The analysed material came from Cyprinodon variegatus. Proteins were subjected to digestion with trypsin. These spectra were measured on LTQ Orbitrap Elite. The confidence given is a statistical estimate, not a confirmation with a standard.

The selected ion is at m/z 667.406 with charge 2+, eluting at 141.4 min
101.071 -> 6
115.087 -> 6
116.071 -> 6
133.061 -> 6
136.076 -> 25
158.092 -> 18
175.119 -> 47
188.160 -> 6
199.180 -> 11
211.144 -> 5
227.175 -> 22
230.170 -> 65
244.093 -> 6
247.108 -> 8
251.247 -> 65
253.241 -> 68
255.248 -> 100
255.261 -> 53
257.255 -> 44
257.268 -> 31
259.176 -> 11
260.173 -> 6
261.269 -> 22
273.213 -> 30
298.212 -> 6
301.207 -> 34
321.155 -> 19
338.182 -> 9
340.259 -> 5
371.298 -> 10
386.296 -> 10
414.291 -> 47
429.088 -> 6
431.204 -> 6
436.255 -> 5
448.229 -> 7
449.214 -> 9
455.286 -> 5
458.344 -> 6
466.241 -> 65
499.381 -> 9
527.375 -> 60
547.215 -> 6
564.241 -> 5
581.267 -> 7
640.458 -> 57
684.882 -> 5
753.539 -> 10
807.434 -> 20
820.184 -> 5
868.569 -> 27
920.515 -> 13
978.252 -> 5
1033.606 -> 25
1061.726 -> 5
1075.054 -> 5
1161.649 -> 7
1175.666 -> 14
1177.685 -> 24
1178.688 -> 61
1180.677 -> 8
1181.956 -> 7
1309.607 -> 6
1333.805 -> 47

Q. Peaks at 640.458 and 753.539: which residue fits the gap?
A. Between the peaks lies a gap of 113.081, matching leucine or isoleucine (L/I), for which the residue mass is 113.084.

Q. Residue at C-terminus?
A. That is arginine (R).

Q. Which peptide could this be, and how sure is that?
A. [+229.1629]-ALLLLDQYR, 99%

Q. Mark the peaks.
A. y1 = 175.119, y2 = 338.182, y3 = 466.241, y4 = 581.267, y6 = 807.434, y7 = 920.515, y8 = 1033.606, b1 = 301.207, b2 = 414.291, b3 = 527.375, b4 = 640.458, b5 = 753.539, b6 = 868.569, y1-NH3 = 158.092, y2-NH3 = 321.155, y3-H2O = 448.229, y3-NH3 = 449.214, y4-NH3 = 564.241, a1 = 273.213, a2 = 386.296, a3 = 499.381, precursor = 1333.805, internal-LL-CO = 199.180, internal-LL = 227.175, internal-DQ = 244.093, internal-LLL = 340.259, internal-LLLD = 455.286, Imm-Q = 101.071, Imm-Y = 136.076, whole tag = 230.170

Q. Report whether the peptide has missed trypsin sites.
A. Missed sites: 0.

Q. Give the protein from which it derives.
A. Alpha-mannosidase (A0A3Q2G7D0), residues 386 to 394.

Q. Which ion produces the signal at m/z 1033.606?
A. Peak m/z 1033.606 -> y8: the last 8 residues (LLLLDQYR), charge 1+.